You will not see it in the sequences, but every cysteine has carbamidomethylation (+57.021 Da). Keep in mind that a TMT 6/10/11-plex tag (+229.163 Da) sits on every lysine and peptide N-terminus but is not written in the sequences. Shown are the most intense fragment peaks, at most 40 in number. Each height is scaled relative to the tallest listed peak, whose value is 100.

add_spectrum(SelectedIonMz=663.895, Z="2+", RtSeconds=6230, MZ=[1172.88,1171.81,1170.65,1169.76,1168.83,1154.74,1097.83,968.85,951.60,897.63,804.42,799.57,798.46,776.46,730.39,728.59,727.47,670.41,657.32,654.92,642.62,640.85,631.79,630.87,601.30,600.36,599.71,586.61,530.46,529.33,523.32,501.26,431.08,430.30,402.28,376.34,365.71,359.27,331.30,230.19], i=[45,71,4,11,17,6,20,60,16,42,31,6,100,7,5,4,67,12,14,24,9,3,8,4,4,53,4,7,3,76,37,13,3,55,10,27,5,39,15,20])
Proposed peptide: EAVAGFFK (high, 99%)
Chemical formula: C58[13C]8H101N11[15N]2O15
Theoretical neutral mass: 1325.7749 Da
Matched intensity: 69%
Backbone bonds with an ion: 7 of 7
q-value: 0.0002
Precursor neutral mass: 1325.775 Da
Labelled peaks: y1 376.34, y2 523.32, y3 670.41, y4 727.47, y5 798.46, y6 897.63, b1 359.27, b2 430.30, b3 529.33, b4 600.36, b5 657.32, b6 804.42, a1 331.30, a2 402.28, a3 501.26, a6 776.46, b7 or y7-NH3 951.60, parent-H2O(2+) 654.92, b3 M+1 530.46, b4 M+1 601.30, y4 M+1 728.59, y5 M+1 799.57

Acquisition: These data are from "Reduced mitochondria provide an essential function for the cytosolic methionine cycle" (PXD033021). Sample species: Paratrimastix pyriformis. Experimental condition: material: cells; tmt channels: differential centrifugation subcellular fractions (LOPIT). The peptides come from proteins digested with trypsin. Fragmentation: CID; instrument: Orbitrap Fusion. Fragment masses are of low resolution, good to about 0.5 m/z.